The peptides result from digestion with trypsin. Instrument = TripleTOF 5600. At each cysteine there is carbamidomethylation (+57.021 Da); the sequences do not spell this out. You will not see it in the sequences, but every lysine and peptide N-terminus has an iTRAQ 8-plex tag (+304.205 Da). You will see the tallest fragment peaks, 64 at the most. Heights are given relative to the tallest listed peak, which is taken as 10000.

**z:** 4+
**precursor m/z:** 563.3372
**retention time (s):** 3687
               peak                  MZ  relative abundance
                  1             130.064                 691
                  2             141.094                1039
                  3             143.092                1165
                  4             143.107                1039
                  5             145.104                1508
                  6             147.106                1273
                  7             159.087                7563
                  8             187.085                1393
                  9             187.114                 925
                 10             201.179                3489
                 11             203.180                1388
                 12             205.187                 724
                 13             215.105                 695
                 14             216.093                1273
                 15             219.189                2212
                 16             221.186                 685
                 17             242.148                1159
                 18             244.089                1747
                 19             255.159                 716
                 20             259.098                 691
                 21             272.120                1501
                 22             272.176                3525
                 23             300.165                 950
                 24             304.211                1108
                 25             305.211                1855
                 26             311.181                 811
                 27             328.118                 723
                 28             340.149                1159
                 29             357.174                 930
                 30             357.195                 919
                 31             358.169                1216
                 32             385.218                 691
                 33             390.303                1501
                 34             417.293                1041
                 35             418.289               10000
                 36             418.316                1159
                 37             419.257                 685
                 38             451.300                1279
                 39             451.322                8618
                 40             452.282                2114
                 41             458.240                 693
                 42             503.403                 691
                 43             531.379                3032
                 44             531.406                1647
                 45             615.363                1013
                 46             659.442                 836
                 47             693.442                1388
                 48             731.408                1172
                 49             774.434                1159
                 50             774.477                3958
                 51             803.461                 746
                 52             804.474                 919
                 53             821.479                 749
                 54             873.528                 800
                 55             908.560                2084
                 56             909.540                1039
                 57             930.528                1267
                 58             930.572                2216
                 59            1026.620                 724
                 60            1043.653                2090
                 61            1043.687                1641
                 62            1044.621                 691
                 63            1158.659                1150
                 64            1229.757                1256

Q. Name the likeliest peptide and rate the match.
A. LLQDVGLWISQEIK (high)

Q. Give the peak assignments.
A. y1 = 451.32; y3 = 693.44; b1 = 418.29; b2 = 531.38; b3 = 659.44; b4 = 774.48; b5 = 873.53; b6 = 930.57; b7 = 1043.65; y4-NH3 = 804.47; b7-NH3 = 1026.62; a1 = 390.30; internal GLW = 357.20; tag ion = 305.21